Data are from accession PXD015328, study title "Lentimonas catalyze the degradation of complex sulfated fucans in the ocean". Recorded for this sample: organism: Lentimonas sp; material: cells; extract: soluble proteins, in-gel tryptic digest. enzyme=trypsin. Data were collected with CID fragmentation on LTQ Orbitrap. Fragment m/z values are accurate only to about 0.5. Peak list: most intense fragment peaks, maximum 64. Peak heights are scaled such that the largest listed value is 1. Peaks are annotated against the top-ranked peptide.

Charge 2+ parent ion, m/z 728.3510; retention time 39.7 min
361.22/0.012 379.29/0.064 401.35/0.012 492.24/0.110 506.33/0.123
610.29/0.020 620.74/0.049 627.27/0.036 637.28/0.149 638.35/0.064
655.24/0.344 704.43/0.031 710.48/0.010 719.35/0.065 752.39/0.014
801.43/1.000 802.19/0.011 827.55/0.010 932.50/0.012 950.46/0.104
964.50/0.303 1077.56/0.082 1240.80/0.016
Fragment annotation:
- 361.22: b3-18
- 379.29: b3
- 492.24: b4
- 506.33: y4
- 620.74: y10^2
- 627.27: a5
- 637.28: b5-18
- 655.24: b5
- 704.43: y6
- 719.35: p-18^2
- 752.39: b6
- 801.43: y7
- 932.50: b8-18
- 950.46: b8
- 964.50: y8
- 1077.56: y9
Best match: NTYIYPPTPSM[Oxidation]R - high, 98%
Precursor error: +0.7 ppm
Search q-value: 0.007
Precursor neutral mass: 1454.687 Da